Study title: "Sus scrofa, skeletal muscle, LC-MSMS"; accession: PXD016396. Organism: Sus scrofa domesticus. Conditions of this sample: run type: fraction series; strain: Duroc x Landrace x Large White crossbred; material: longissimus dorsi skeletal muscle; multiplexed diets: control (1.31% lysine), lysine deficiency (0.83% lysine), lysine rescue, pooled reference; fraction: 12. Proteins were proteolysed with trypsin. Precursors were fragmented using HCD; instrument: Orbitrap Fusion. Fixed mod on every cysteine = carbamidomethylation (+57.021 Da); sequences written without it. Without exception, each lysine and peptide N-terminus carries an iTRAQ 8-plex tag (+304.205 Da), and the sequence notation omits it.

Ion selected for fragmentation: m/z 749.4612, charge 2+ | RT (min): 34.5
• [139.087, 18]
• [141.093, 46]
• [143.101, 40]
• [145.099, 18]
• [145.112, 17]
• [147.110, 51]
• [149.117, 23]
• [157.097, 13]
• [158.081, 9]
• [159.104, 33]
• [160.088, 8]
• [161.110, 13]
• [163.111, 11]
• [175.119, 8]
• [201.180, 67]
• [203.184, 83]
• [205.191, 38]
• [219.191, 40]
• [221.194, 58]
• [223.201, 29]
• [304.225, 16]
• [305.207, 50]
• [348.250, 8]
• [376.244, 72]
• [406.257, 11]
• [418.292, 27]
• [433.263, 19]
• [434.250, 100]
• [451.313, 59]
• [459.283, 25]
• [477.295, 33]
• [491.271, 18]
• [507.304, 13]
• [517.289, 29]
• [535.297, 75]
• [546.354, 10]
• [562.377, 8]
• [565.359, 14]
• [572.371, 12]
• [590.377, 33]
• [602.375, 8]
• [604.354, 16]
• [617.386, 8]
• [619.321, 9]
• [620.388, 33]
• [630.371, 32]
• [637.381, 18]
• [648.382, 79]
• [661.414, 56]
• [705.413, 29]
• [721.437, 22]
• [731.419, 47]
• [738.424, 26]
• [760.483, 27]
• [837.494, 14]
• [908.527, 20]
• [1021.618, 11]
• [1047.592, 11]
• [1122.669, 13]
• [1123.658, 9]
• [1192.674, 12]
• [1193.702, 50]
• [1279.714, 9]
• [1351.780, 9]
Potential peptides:
#1 ATIAVTGEK | firm
PTMs: only the fixed ones
Formula: C52[13C]14H116N16[15N]2O20
Error: +3.7 ppm
Backbone bonds with an ion: 7 of 8
Measured neutral mass: 1496.908 Da
Cleavage: one end was not made by the enzyme
Explained peaks:
• [139.087, 18] (n/a)
• [141.093, 46] (n/a)
• [143.101, 40] (n/a)
• [145.099, 18] (n/a)
• [145.112, 17] (n/a)
• [147.110, 51] (n/a)
• [149.117, 23] (n/a)
• [157.097, 13] (n/a)
• [158.081, 9] (n/a)
• [159.104, 33] (n/a)
• [160.088, 8] (n/a)
• [161.110, 13] (n/a)
• [163.111, 11] (n/a)
• [175.119, 8] (n/a)
• [201.180, 67] (n/a)
• [203.184, 83] (n/a)
• [205.191, 38] (n/a)
• [219.191, 40] (n/a)
• [221.194, 58] (n/a)
• [223.201, 29] (n/a)
• [304.225, 16] (n/a)
• [305.207, 50] (n/a)
• [348.250, 8] (a1+)
• [376.244, 72] (b1+)
• [406.257, 11] (n/a)
• [418.292, 27] (n/a)
• [433.263, 19] (n/a)
• [434.250, 100] (n/a)
• [451.313, 59] (y1+)
• [459.283, 25] (b2-H2O+)
• [477.295, 33] (b2+)
• [491.271, 18] (n/a)
• [507.304, 13] (n/a)
• [517.289, 29] (n/a)
• [535.297, 75] (n/a)
• [546.354, 10] (n/a)
• [562.377, 8] (a3+)
• [565.359, 14] (n/a)
• [572.371, 12] (b3-H2O+)
• [590.377, 33] (b3+)
• [602.375, 8] (n/a)
• [604.354, 16] (n/a)
• [617.386, 8] (n/a)
• [619.321, 9] (n/a)
• [620.388, 33] (n/a)
• [630.371, 32] (n/a)
• [637.381, 18] (y3+)
• [648.382, 79] (n/a)
• [661.414, 56] (b4+)
• [705.413, 29] (n/a)
• [721.437, 22] (n/a)
• [731.419, 47] (n/a)
• [738.424, 26] (y4+)
• [760.483, 27] (b5+)
• [837.494, 14] (y5+)
• [908.527, 20] (y6+)
• [1021.618, 11] (y7+)
• [1047.592, 11] (b8+)
• [1122.669, 13] (y8+)
• [1123.658, 9] (n/a)
• [1192.674, 12] (n/a)
• [1193.702, 50] (n/a)
• [1279.714, 9] (n/a)
• [1351.780, 9] (n/a)